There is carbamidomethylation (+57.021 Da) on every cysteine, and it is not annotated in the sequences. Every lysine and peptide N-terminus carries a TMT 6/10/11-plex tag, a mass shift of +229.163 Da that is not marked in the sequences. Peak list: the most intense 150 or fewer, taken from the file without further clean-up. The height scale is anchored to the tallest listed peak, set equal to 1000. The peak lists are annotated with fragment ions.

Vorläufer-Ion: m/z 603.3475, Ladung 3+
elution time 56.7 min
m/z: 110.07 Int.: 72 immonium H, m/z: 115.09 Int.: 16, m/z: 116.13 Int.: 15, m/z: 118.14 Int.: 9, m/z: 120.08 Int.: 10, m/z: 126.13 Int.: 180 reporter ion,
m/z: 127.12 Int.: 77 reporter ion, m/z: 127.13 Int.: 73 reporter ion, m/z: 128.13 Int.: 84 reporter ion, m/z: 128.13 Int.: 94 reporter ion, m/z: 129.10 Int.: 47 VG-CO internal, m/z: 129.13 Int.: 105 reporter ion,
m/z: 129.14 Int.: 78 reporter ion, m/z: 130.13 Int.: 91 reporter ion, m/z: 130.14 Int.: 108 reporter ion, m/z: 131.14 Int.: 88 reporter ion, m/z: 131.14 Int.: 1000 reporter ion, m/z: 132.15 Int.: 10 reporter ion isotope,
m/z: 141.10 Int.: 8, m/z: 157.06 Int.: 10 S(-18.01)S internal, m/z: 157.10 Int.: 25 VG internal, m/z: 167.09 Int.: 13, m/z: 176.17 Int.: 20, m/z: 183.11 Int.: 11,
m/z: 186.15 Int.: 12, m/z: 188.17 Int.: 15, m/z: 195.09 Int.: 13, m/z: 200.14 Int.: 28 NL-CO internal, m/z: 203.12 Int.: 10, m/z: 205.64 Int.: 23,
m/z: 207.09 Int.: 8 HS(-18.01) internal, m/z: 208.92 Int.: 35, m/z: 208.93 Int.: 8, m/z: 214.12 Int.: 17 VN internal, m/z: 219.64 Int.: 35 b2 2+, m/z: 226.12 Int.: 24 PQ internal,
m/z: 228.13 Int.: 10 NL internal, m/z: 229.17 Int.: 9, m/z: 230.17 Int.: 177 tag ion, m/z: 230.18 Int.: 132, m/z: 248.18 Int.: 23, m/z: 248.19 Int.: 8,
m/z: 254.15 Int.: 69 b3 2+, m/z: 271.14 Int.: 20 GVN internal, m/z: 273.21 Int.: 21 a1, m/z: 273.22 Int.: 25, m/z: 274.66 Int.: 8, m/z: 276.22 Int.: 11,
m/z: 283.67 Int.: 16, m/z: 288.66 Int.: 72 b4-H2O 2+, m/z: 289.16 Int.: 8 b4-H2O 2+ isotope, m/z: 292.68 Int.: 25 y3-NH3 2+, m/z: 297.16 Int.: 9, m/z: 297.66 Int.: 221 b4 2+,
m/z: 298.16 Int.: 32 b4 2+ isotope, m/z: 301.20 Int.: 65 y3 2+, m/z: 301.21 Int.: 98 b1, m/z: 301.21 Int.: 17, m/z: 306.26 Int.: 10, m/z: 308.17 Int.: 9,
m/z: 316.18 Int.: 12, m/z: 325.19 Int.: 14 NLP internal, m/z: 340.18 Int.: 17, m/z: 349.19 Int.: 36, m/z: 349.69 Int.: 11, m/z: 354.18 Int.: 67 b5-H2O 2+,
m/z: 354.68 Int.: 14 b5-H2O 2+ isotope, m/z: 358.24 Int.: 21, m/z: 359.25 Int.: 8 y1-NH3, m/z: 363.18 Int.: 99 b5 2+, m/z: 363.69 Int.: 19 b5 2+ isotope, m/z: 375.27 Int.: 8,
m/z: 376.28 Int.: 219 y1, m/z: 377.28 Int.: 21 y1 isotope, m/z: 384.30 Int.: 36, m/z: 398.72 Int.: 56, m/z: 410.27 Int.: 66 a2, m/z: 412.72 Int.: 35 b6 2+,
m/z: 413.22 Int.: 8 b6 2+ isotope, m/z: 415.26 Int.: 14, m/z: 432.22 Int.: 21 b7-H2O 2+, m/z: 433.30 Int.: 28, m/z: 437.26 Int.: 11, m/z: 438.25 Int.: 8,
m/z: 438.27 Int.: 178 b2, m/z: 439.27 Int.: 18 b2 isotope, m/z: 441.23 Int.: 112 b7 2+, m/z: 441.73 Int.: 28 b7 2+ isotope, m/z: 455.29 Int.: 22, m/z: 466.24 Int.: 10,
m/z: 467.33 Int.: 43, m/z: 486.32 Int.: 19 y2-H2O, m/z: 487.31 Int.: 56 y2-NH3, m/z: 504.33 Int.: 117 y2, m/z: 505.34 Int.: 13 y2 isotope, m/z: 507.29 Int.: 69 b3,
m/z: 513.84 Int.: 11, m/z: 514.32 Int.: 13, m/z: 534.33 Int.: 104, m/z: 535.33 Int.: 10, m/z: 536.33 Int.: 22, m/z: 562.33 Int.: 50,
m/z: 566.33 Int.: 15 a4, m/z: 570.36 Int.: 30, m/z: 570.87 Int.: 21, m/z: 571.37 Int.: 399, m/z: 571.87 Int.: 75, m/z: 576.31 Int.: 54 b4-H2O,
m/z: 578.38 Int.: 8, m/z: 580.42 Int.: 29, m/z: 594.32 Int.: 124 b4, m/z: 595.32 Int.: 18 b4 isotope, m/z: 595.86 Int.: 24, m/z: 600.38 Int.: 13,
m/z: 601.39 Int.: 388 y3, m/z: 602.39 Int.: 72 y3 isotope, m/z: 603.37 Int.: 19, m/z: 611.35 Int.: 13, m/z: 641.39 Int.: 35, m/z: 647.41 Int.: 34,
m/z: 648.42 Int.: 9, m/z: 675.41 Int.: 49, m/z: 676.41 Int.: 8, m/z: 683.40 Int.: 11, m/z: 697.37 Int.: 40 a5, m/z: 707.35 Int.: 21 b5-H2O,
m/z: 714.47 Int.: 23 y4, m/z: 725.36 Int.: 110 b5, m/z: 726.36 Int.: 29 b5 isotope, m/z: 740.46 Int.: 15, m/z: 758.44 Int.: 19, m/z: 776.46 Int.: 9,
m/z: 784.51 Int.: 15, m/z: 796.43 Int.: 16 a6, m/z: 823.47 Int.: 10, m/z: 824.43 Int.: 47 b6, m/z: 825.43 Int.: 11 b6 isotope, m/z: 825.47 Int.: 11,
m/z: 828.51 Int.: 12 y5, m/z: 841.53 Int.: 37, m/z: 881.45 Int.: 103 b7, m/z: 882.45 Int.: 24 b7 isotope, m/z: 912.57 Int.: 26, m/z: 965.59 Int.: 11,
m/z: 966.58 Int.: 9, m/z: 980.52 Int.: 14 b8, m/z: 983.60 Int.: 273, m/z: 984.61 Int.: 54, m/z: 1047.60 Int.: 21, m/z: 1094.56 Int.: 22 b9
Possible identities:
  AHS(-18.01)SMVGVNLPQK (prob. 0.85)
  AHSS(-18.01)MVGVNLPQK (prob. 0.05)
PTMs: dehydration on S3
Molecular formula: C74[13C]8H136N20[15N]2O21S
Precursor mass error: +1.5 ppm
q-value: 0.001
Source protein: Phosphoglycerate kinase 1 (PGK1, P00558)
Species: Homo sapiens
Measured neutral mass: 1807.021 Da
Order not fixed by the main ion series: none

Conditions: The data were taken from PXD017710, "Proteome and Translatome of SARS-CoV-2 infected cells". The sample comes from Homo sapiens. Sample details: run type: fraction series; material: cells; fraction: 8. Protein digestion was performed with trypsin. Acquisition details: instrument Q Exactive HF, fragmentation HCD.